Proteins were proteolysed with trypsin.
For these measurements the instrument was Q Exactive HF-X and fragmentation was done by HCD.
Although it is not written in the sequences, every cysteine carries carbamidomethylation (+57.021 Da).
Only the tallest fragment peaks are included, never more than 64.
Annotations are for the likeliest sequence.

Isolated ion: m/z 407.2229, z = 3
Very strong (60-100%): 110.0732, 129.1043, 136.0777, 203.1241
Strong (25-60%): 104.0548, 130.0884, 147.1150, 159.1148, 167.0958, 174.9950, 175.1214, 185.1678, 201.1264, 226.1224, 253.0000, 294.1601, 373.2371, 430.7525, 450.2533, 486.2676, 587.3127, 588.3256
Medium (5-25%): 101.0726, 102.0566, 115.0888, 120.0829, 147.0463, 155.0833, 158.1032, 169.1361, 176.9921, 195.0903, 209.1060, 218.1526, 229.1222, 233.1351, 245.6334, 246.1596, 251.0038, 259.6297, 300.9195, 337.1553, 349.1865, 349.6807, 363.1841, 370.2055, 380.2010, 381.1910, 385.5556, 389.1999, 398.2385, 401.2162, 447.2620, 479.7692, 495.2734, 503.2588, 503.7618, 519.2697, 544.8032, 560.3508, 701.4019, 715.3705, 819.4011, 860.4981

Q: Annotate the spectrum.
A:
147.1150  y1 +K
218.1526  y2 +A
447.2620  y4 +TQ
560.3508  y5 +L
373.2371  y7++ +GK
860.4981  y8 +N[Deamidated]
430.7525  y8++
495.2734  y9++ +E
544.8032  y10++ +V
129.1043  y1-H2O
130.0884  y1-NH3
201.1264  y2-NH3
486.2676  y9-H2O++
203.1241  a2
401.2162  parent-H2O+++
101.0726  imm. Q
102.0566  imm. E
104.0548  imm. M

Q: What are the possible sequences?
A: MVEN[Deamidated]GKLTQAK
Confidence: near certain, 99%
Alternative assignments: none close

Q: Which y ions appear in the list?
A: y1, y2, y4, y5, y7, y8, y9 and y10.